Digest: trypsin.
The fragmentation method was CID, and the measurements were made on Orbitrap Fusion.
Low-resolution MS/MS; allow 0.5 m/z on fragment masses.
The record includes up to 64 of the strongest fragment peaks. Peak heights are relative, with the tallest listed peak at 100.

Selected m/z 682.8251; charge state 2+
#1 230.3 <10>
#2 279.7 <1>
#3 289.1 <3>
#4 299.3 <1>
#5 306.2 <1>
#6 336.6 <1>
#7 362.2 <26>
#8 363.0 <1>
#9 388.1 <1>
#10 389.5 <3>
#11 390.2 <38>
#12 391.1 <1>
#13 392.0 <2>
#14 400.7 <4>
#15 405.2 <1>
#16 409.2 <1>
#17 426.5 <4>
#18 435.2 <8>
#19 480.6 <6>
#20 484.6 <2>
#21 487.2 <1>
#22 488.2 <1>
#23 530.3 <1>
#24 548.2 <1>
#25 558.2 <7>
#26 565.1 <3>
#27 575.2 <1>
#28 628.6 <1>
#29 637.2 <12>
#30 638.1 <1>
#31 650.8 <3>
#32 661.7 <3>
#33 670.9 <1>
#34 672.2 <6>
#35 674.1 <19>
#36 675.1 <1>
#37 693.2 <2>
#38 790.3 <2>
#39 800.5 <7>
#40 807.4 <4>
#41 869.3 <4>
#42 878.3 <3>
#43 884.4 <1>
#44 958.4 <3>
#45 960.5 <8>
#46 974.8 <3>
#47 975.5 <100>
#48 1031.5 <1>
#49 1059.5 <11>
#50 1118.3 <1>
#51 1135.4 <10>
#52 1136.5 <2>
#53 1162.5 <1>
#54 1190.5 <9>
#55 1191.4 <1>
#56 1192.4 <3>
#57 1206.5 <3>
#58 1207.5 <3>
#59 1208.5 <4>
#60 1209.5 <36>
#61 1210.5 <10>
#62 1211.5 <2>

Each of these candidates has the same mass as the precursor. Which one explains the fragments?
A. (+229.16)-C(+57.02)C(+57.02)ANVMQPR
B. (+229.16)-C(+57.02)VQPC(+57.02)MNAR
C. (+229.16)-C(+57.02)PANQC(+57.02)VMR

C
Matched b and y ions: 5 for A, 5 for B and 16 for C.

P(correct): 0.99
Ions assigned:
y2	306.2
y3	405.2
y4	565.1
y5	693.2
y6	807.4
y7	878.3
y8	975.5
b1	390.2
b3	558.2
b4	672.2
b5	800.5
b6	960.5
b7	1059.5
b8	1190.5
y2-NH3	289.1
y8-NH3	958.4
a1	362.2
precursor-H2O 2+	674.1
b1 isotope	391.1
b8 isotope	1191.4